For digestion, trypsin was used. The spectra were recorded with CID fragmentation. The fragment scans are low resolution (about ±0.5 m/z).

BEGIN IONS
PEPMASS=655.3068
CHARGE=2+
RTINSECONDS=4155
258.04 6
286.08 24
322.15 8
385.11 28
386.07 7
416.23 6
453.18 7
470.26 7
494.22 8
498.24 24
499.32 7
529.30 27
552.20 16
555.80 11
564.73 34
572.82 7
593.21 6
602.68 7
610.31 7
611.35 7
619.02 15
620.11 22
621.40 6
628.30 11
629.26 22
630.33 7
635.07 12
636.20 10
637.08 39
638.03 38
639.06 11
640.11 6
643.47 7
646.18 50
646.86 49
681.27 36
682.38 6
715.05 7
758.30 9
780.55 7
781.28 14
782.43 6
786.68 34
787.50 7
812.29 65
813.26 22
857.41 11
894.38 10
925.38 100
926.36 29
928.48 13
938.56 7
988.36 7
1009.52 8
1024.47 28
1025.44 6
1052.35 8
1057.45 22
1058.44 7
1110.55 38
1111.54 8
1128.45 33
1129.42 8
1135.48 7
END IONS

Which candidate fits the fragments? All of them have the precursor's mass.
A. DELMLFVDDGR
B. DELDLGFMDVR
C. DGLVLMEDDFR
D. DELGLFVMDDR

Chosen: C (DGLVLMEDDFR). Matching the b and y ions to the spectrum gives 2 for A, 2 for B, 13 for C and 3 for D.

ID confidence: 0.99
Annotation: a3 at 258.04, b3 at 286.08, y2 at 322.15, b4 at 385.11, b4 M+1 at 386.07, a5 at 470.26, b5 at 498.24, b5 M+1 at 499.32, y4 at 552.20, b6 at 629.26, b6 M+1 at 630.33, parent-H2O 2+ at 646.18, y5 at 681.27, y5 M+1 at 682.38, b7 at 758.30, y6 at 812.29, y6 M+1 at 813.26, y7 at 925.38, y7 M+1 at 926.36, b9 at 988.36, y8 at 1024.47, y8 M+1 at 1025.44, b10 at 1135.48